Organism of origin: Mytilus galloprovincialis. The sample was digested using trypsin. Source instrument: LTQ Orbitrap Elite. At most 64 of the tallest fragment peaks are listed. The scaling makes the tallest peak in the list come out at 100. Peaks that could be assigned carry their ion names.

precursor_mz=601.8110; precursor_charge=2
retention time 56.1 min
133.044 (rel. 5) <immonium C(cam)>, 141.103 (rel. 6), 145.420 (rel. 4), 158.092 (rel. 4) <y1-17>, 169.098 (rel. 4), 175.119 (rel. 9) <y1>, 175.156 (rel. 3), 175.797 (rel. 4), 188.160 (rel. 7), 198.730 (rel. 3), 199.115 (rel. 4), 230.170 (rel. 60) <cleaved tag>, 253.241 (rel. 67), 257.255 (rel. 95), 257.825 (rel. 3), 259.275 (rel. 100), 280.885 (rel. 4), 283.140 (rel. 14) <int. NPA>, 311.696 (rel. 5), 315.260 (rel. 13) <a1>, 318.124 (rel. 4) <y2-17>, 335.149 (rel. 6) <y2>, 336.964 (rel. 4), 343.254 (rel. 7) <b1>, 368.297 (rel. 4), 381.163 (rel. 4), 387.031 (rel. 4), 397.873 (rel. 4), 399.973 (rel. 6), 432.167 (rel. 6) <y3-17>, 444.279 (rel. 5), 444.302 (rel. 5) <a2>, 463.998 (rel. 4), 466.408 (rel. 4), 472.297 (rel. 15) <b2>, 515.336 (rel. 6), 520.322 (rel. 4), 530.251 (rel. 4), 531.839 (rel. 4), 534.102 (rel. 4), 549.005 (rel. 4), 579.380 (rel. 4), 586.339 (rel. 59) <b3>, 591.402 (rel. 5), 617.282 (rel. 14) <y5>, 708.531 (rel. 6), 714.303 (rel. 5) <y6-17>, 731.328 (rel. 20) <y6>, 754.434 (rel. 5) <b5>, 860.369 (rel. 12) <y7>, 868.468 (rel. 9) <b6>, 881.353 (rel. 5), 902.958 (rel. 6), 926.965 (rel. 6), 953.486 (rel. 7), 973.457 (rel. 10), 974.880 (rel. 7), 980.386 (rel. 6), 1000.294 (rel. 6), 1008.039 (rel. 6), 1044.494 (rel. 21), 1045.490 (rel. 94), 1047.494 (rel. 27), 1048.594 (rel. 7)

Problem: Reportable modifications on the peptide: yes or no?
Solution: Yes, the peptide carries a TMT 6/10/11-plex tag on the N-terminus and carbamidomethylation on C7.

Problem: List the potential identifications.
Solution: [TMT6plex]-IENPANC[Carbamidomethyl]R
Posterior probability: 99%